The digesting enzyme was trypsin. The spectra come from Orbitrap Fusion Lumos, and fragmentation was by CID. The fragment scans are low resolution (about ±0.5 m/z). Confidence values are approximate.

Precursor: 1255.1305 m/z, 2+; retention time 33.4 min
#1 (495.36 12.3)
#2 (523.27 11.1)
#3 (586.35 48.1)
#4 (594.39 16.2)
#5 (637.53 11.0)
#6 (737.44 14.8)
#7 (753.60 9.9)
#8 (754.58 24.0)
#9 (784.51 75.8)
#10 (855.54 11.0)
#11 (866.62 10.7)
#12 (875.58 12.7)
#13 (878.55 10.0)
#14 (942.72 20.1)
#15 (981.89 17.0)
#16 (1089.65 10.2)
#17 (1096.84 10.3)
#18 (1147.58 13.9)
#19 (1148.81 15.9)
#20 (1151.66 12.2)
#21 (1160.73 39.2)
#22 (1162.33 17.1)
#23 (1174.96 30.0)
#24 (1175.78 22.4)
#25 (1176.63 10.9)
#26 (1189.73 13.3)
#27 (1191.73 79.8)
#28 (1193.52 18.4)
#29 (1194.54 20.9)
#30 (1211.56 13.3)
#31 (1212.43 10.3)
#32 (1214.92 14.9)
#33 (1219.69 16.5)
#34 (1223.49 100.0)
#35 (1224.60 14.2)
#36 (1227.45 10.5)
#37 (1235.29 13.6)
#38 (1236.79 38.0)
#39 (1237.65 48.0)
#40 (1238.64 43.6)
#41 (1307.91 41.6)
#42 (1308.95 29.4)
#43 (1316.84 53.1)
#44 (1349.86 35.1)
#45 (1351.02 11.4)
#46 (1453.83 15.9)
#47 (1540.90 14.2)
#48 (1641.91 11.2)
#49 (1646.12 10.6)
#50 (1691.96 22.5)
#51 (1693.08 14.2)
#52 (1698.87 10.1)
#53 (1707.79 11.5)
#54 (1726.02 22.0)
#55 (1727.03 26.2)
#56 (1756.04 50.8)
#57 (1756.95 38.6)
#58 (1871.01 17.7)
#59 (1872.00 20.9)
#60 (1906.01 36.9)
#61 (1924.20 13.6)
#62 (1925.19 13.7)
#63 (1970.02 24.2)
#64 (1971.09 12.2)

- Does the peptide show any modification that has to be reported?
  Yes, this peptide carries oxidation on M17.

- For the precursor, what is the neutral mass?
  2508.246 Da, which is the difference m/z − 1.00728 multiplied by 2.

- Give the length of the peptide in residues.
  Residues: 27.

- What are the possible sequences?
  GGQVVVVDGGTSHGVAM[Oxidation]SAPTPGASVR
Reliability: secure

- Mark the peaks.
  784.51: y8 | 1316.84: y14 | 1756.04: y19 | 586.35: y6 | 1160.73: y12 | 1756.95: y19+i | 1906.01: b21-H2O | 1349.86: b15 | 1727.03: b19+i | 1970.02: y21 | 754.58: b8 | 1726.02: b19 | 1872.00: y20+i | 942.72: y10 | 1871.01: y20 | 1453.83: y15 | 737.44: b8-NH3 | 1540.90: y16 | 1925.19: b21+i | 1924.20: b21 | 1971.09: y21+i | 1351.02: b15+i | 1641.91: y17 | 855.54: y9 | 1089.65: y11 | 1698.87: y18 | 878.55: y19^2

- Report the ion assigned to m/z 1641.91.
  m/z 1641.91 is assigned as y17, that is, the last 17 residues (TSHGVAMSAPTPGASVR), charge 1+.

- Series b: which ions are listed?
  b8, b15, b19 and b21.

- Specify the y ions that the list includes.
  y6, y8, y9, y10, y11, y12, y14, y15, y16, y17, y18, y19, y20 and y21.